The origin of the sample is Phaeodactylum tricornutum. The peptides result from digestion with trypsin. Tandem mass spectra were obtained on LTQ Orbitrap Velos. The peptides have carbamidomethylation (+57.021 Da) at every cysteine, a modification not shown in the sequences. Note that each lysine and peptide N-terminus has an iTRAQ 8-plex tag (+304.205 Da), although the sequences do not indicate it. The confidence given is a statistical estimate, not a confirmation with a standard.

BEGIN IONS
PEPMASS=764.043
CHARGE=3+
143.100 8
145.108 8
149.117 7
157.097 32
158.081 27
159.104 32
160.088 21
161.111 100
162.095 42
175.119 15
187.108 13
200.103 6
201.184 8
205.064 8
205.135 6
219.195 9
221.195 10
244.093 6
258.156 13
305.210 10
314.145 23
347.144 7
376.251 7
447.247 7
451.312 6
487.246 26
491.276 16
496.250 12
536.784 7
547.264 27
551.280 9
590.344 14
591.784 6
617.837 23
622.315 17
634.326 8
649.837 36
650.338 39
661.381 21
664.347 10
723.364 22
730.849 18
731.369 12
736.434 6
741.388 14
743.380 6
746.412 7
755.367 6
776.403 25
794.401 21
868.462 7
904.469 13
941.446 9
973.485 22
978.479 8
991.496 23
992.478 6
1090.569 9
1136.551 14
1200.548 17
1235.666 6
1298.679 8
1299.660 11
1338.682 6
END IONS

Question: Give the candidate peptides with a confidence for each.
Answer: ADVADQSVGTTM(ox)ATASSTTR
Confidence: confident
Could also be: nothing close

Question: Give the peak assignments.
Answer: 776.40 -> b5 | 991.50 -> b7 | 973.49 -> b7-H2O | 723.36 -> y7 | 794.40 -> y8 | 661.38 -> b4 | 1200.55 -> y12 | 622.32 -> y6 | 491.28 -> b2 | 175.12 -> y1 | 590.34 -> b3 | 1136.55 -> y12-CH4SO | 258.16 -> y2-H2O | 904.47 -> b6 | 305.21 -> tag ion | 1090.57 -> b8 | 941.45 -> y9 | 551.28 -> y5 | 978.48 -> y10-CH4SO | 376.25 -> b1

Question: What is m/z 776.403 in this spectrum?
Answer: At m/z 776.403 the ion is b5, which denotes the first 5 residues (ADVAD), charge 1+.

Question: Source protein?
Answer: Uncharacterized protein (PTTT1_LOCUS50570, A0A8J9TE73), residues 50 to 69.

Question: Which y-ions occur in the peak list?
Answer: y1, y5, y6, y7, y8, y9 and y12.